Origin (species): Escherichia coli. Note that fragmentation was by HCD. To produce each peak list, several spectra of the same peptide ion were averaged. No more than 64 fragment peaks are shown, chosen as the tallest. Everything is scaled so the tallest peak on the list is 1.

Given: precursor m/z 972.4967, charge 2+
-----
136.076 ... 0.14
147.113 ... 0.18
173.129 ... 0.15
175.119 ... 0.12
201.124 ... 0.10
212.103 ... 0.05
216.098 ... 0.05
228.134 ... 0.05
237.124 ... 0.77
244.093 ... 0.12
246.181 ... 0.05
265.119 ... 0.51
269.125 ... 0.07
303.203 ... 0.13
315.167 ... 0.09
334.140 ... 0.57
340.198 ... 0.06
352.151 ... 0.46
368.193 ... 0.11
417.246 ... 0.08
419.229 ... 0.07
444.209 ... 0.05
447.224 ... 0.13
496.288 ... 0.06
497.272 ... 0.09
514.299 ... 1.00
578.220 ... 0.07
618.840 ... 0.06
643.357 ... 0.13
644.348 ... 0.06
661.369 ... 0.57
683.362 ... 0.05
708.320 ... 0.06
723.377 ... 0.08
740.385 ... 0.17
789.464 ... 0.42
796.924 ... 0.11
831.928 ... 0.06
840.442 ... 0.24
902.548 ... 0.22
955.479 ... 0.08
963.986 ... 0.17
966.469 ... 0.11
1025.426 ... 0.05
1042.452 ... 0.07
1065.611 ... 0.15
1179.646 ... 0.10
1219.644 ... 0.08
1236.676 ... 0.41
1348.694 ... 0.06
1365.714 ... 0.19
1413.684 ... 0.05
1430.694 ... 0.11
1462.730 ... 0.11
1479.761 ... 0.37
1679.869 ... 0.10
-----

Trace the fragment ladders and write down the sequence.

In neutral form, the 2+ precursor at m/z 972.4967 has a mass of 1942.979 Da.

In the y series, reading runs from the C-terminus and begins at water plus a proton (19.018):
y1 147.113: +128.095 = K
y2 246.181: +99.068 = V
y3 303.203: +57.022 = G
y4 417.246: +114.043 = N
y5 514.299: +97.053 = P
y6 661.369: +147.070 = F
y7 789.464: +128.095 = K
y8 902.548: +113.084 = L/I
y9 1065.611: +163.063 = Y
y10 1179.646: +114.035 = N
y11 1236.676: +57.030 = G
y12 1365.714: +129.038 = E
y13 1479.761: +114.047 = N
y15 1679.869: +200.108 = possibly L/I + S, or T + V
Taking the last y ion from MH+ leaves 264.12 = possibly T + Y

b series, reading in from the N-terminus, initial value a proton (1.007):
b2 265.119: +264.112 = possibly T + Y
b3 352.151: +87.032 = S
b? 708.320: +356.169 = an open gap
b? 1042.452: +334.132 = an open gap
b? 1430.694: +388.242 = an open gap

Joining the ladders at b 352.151 and y 1479.761: 113.08 = L/I

From these steps alone: (264.112 Da)SLNEGNYLKFPNGVK. I and L are not distinguished.

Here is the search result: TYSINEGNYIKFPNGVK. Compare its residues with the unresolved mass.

Gap 264.112 -> TY (264.111)
Total: 1942.979 Da calculated, 1942.979 Da from the precursor.

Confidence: 99%
Peak labels: 147.11 = y1; 246.18 = y2; 303.20 = y3; 417.25 = y4; 514.30 = y5; 661.37 = y6; 789.46 = y7; 902.55 = y8; 1065.61 = y9; 1179.65 = y10; 1236.68 = y11; 618.84 = y11 2+; 1365.71 = y12; 683.36 = y12 2+; 1479.76 = y13; 740.39 = y13 2+; 796.92 = y14 2+; 1679.87 = y15; 840.44 = y15 2+; 265.12 = b2; 352.15 = b3; 708.32 = b6; 1042.45 = b9; 1430.69 = b12; 497.27 = y5-NH3; 1219.64 = y11-NH3; 1348.69 = y12-NH3; 1462.73 = y13-NH3; 831.93 = y15-NH3 2+; 334.14 = b3-H2O; 447.22 = b4-H2O; 1025.43 = b9-NH3; 237.12 = a2; 963.99 = p-NH3 2+; 173.13 = int. SI-CO; 201.12 = int. SI; 212.10 = int. PN; 216.10 = int. NE-CO; 228.13 = int. IN; 244.09 = int. NE; 269.13 = int. PNG; 315.17 = int. SIN; 368.19 = int. PNGV; 444.21 = int. SINE; 136.08 = Y immonium